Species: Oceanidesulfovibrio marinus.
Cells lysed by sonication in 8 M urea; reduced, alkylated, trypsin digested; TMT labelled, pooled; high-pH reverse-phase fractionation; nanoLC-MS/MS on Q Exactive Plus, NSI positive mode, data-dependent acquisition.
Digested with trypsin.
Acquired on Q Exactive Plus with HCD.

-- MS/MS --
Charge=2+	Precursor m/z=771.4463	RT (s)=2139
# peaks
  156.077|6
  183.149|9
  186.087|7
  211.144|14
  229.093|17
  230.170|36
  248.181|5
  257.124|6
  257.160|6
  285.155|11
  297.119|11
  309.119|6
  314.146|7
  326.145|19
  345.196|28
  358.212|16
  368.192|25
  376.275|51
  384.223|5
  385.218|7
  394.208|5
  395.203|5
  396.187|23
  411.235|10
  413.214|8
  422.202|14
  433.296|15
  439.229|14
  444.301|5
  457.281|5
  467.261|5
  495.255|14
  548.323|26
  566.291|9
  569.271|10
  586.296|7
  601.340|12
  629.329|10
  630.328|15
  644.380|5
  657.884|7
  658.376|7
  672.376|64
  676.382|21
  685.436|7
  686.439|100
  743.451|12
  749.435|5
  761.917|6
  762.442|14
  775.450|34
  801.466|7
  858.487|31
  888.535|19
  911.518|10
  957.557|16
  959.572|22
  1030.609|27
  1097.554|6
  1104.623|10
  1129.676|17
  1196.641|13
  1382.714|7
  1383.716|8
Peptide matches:
- QGAGVVAAIVQGDK(tmt), probability 99%
Formula: C64[13C]4H117N18[15N]O21
Calculated mass: 1540.8776 Da
Mass error: +0.3 ppm
Intensity explained: 40%
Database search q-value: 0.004
Protein: HPF/RaiA family ribosome-associated protein (DQK91_18340, A0A6P1ZBH0)
Position in protein: 161-174
Organism: Oceanidesulfovibrio marinus
Neutral mass: 1540.878 Da
Fragment matches: 186.087: b2 | 230.170: whole tag | 257.124: b3 | 285.155: int(VQG) | 297.119: b4-NH3 | 314.146: b4 | 376.275: y1 | 385.218: a5 | 395.203: b5-H2O | 396.187: b5-NH3 | 413.214: b5 | 495.255: b6-NH3 | 548.323: y3 | 566.291: b7-NH3 | 658.376: y4-H2O | 676.382: y4 | 749.435: b9-H2O | 762.442: p-H2O 2+ | 775.450: y5 | 888.535: y6 | 959.572: y7 | 1030.609: y8 | 1129.676: y9